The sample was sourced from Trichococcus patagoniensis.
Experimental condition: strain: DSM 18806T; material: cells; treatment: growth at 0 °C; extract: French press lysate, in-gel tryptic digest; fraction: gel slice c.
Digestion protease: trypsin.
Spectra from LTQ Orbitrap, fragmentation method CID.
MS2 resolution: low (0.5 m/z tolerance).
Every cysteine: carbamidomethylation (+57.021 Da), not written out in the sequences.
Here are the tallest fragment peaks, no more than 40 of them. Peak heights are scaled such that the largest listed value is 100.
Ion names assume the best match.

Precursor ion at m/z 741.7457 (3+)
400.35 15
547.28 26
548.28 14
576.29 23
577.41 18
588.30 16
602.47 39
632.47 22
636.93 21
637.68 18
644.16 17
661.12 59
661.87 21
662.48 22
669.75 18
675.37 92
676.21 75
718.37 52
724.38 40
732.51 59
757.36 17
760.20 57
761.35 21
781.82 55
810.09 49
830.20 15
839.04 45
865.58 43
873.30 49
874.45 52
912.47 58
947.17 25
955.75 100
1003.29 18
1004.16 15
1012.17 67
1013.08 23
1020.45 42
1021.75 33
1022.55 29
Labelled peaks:
547.28 y4
661.12 y5 +N
760.20 y6 +V
873.30 y7 +I
1020.45 y8 +F
810.09 y13²⁺
874.45 y14²⁺ +Q
955.75 y15²⁺ +Y
1012.17 y16²⁺ +L
602.47 b10²⁺
732.51 b12²⁺ +FI
839.04 b14²⁺ +VN
912.47 b15²⁺ +F
644.16 b6-H2O or y5-NH3
781.82 b13²⁺ or y12²⁺
761.35 y6+i
Suggested sequence: SLLYQGLKHYFIVNFPQR 99%
PTMs: none
Chemical formula: C107H159N27O25
Precursor mass error: +6.8 ppm
Matched intensity: 54%
Backbone bonds with an ion: 10 of 17
Species: Trichococcus patagoniensis
Neutral mass: 2222.215 Da
Order not fixed by the main ion series: S1-L2, G6-Y10, P16-R18